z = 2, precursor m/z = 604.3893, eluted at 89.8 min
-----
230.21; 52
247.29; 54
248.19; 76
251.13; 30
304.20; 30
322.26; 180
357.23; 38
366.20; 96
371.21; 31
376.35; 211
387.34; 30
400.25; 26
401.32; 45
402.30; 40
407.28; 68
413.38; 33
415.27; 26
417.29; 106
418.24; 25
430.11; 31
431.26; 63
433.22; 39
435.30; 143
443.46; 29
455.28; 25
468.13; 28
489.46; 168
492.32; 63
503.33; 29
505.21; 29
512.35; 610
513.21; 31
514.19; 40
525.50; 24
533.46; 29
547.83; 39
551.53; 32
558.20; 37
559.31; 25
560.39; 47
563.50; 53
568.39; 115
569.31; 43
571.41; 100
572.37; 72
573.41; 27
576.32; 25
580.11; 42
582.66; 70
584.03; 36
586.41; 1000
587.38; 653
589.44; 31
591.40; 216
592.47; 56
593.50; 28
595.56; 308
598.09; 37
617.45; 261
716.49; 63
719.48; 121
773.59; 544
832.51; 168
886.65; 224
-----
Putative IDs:
1. LAHLGVQIK[+229.1629] | confident
Mods: a TMT 6/10/11-plex tag on K9
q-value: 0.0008
Protein: Dolichyl-diphosphooligosaccharide--protein glycosyltransferase subunit 1 (Rpn1, Q91YQ5)
Precursor neutral mass: 1206.764 Da
Order taken from the database: L1-A2
Marked peaks: 512.35 -> y7^2, 773.59 -> y5, 595.56 -> precursor-H2O^2, 617.45 -> y3, 886.65 -> y6, 591.40 -> b6, 376.35 -> y1, 322.26 -> b3, 489.46 -> y2, 832.51 -> b8, 435.30 -> b4, 719.48 -> b7, 417.29 -> b4-H2O, 407.28 -> a4, 716.49 -> y4, 492.32 -> b5, 592.47 -> b6 13C, 304.20 -> b3-H2O, 418.24 -> b4-H2O 13C

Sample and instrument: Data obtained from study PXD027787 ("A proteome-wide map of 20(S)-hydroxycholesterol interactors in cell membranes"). Material from Mus musculus was analysed. Recorded for this sample: strain: NIH3T3; material: cell lysate; extract: biotinylated 20(S)-hydroxycholesterol probe pulldown; method: TMT6plex labelling, real-time search. For digestion, trypsin was used. Fragmentation technique: CID. Fragment masses are of low resolution, good to about 0.5 m/z.